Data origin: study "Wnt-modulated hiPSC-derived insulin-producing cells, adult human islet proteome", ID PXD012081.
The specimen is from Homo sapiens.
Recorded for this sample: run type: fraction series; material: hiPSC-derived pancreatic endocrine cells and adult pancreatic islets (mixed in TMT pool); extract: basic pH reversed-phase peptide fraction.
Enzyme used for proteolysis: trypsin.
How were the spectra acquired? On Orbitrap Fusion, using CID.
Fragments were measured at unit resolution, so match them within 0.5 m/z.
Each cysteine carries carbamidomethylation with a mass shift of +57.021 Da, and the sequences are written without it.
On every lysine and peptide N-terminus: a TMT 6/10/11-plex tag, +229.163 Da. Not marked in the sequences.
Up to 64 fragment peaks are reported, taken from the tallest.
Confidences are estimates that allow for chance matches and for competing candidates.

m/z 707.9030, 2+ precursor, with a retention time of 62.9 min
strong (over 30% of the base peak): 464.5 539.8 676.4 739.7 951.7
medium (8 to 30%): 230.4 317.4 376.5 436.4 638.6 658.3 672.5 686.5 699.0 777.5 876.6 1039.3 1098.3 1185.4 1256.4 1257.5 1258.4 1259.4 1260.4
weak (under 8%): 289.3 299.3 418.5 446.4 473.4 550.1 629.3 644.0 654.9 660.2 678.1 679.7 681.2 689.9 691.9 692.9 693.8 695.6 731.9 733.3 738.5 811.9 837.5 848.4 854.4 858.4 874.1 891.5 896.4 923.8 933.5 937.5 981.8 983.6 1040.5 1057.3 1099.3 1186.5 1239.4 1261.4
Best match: SFPDTVYK (0.99)
Mods: only the fixed ones; Molecular formula: C61[13C]8H105N11[15N]2O18; Calculated monoisotopic mass: 1413.7910 Da; Matched intensity: 59%; Bonds covered: 6 of 7; Source protein: Dihydropyrimidinase-related protein 5 (DPYSL5, Q9BPU6); Protein positions: 466-473; Residues the ladder does not order: P3-D4
Ion assignments:
289.3 → a1
317.4 → b1
376.5 → y1
436.4 → a2
446.4 → b2-18
464.5 → b2
539.8 → y2
550.1 → y7^2+
638.6 → y3
676.4 → b4
699.0 → precursor-18^2+
739.7 → y4
777.5 → b5
876.6 → b6
951.7 → y6